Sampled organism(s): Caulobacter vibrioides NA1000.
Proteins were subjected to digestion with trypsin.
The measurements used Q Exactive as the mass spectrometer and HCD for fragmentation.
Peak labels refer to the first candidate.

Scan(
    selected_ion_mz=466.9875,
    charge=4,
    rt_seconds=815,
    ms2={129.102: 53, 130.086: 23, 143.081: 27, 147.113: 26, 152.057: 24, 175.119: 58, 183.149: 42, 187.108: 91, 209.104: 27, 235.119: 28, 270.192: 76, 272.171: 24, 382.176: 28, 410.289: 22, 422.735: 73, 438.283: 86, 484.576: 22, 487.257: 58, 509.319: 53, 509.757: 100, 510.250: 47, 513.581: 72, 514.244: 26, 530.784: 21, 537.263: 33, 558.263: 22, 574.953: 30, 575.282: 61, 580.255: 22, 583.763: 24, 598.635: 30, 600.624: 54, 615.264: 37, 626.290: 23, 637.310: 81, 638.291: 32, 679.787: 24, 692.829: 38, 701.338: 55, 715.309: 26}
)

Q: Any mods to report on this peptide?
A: Nope.

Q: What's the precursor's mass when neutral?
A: 1863.921 Da, where the mass equals 4 times (m/z − 1.00728).

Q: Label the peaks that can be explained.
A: 143.081 -> b2 | 175.119 -> y1 | 422.735 -> y7++ | 487.257 -> y8++ | 513.581 -> y14+++ | 537.263 -> y15+++ | 574.953 -> y16+++ | 575.282 -> y16+++ isotope | 598.635 -> y17+++ | 637.310 -> y12++ | 692.829 -> y13-NH3++ | 701.338 -> y13++

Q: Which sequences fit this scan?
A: {"AALAHQGGADEPLTDSRR": "99%"}

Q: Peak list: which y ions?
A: y1, y7, y8, y12, y13, y14, y15, y16 and y17.

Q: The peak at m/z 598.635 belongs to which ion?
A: Peak at m/z 598.635, assigned y17+++: the last 17 residues (ALAHQGGADEPLTDSRR), charge 3+.

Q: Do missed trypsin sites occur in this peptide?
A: The count is 1, after R17.